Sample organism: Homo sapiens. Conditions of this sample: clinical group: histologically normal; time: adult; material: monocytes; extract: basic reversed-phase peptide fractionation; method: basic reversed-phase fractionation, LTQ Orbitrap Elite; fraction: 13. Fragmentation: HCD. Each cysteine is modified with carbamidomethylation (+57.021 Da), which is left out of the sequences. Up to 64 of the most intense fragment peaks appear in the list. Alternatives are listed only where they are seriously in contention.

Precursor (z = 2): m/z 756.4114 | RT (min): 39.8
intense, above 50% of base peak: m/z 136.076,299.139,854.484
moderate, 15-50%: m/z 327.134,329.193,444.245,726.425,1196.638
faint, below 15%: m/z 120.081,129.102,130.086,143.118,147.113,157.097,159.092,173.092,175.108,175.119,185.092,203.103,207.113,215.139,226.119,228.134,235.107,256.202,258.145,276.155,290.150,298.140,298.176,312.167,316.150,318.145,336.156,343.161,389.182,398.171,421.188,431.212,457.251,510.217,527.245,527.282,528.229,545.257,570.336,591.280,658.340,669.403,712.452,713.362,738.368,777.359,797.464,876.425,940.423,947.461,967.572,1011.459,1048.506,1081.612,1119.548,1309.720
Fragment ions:
| m/z | ion |
|---|---|
| 175.119 | y(1) +R |
| 329.193 | y(3) +PG |
| 457.251 | y(4) +Q |
| 570.336 | y(5) +I |
| 669.403 | y(6) +V |
| 726.425 | y(7) +G |
| 797.464 | y(8) +A |
| 854.484 | y(9) +G |
| 967.572 | y(10) +I |
| 1081.612 | y(11) +N |
| 1196.638 | y(12) +D |
| 1309.720 | y(13) +I |
| 203.103 | b(2) +TT |
| 431.212 | b(4) +ID |
| 545.257 | b(5) +N |
| 658.340 | b(6) +I |
| 312.167 | y(3)-NH3 |
| 185.092 | b(2)-H2O |
| 298.176 | b(3)-H2O |
| 527.245 | b(5)-H2O |
| 528.229 | b(5)-NH3 |
| 175.108 | a(2) |
| 129.102 | GV-CO internal |
| 157.097 | GV internal |
| 215.139 | TI internal |
| 226.119 | QP internal |
| 228.134 | NI internal |
| 343.161 | IDN internal |
Ranking:
1. TTIDNIGAGVIQPGR, probability 0.99
Calculated monoisotopic mass: 1510.8104 Da; Precursor mass error: -1.4 ppm; Precursor neutral mass: 1510.808 Da